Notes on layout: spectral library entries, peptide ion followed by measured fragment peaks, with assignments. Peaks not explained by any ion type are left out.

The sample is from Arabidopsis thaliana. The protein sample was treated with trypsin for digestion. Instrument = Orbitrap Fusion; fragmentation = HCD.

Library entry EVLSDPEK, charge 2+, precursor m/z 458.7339
  86.096;664 [immonium L/I]
  88.039;181 [immonium D]
  147.113;122 [y1]
  199.108;175 [int(PE-CO)]
  201.123;427 [a2]
  227.103;138 [int(PE)]
  373.209;999 [y3]
  488.235;92 [y4]
  575.265;369 [y5]
  688.351;397 [y6]
Confidence: 99%

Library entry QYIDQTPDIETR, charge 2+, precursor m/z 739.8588
  101.071;286 [a1]
  136.076;511 [immonium Y]
  175.119;173 [y1]
  264.134;633 [a2]
  274.117;248 [b2-H2O]
  276.167;397 [y2]
  292.130;407 [b2]
  358.160;269 [int(DIE)]
  388.191;151 [b3-NH3]
  405.212;290 [b3]
  518.293;316 [y4]
  633.324;155 [y5]
  730.374;999 [y6]
  831.422;295 [y7]
  942.450;179 [y8-NH3]
  959.486;252 [y8]
  1074.511;440 [b9]
Confidence: 99%

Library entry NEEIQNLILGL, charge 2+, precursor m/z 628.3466
  132.101;414 [y1]
  171.112;449 [y2-H2O]
  189.123;958 [y2]
  199.180;207 [int(LI-CO)]
  200.139;48 [int(NL-CO)]
  216.097;107 [a2]
  226.082;126 [b2-H2O]
  227.175;230 [int(LI)]
  228.135;79 [int(NL)]
  242.149;74 [int(IQ)]
  243.108;119 [int(QN)]
  244.093;401 [b2]
  302.207;537 [y3]
  341.218;144 [int(NLI)]
  356.193;289 [int(IQN)]
  373.136;515 [b3]
  469.193;63 [b4-NH3]
  469.275;163 [int(IQNL)]
  486.220;345 [b4]
  614.279;155 [b5]
  711.294;200 [b6-NH3]
  728.321;681 [b6]
  813.412;120 [a7]
  823.390;102 [b7-H2O]
  824.380;433 [b7-NH3]
  841.407;999 [b7]
  937.466;205 [b8-NH3]
  954.493;182 [b8]
Confidence: 99%